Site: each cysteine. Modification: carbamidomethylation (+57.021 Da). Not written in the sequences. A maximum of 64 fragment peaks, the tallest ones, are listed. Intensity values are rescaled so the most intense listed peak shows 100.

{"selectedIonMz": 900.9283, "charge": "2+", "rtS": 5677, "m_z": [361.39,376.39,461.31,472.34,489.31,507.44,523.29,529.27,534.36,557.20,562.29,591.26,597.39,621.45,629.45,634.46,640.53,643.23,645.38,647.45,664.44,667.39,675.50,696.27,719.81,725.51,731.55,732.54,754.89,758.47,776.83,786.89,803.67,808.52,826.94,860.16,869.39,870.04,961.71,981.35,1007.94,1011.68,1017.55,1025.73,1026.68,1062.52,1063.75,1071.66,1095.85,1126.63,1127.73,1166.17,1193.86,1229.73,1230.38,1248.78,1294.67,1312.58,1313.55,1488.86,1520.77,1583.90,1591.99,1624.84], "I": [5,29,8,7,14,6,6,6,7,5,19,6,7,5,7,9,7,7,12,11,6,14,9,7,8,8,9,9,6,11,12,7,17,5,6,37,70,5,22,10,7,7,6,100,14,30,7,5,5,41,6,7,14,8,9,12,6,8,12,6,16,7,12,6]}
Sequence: IPDYWTPETM[Oxidation]YGLAK
Match probability: 90%
Molecular formula: C84H121N17O25S
Error: -1.1 ppm
Matched intensity: 30%
Bonds covered: 4 of 14
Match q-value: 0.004
Neutral mass: 1799.842 Da
Order taken from the database: I1-Y4, P7-L13, A14-K15
Peak labels: a4 (461.31), b4 (489.31), y5-NH3 (534.36), a5 (647.45), b5 (675.50), b6-H2O (758.47), y9 (1025.73), y9 iso1 (1026.68), y10 (1126.63), y10 iso1 (1127.73), y11-H2O (1294.67), y11 (1312.58), b13 (1583.90)

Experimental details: This one is from Drosophila melanogaster. The sample: strain: S2; material: cells, immunoprecipitated gel band. Digestion of the proteins employed trypsin. MS2 spectra: CID, acquired on LTQ Orbitrap Elite. MS2 resolution: low (0.5 m/z tolerance).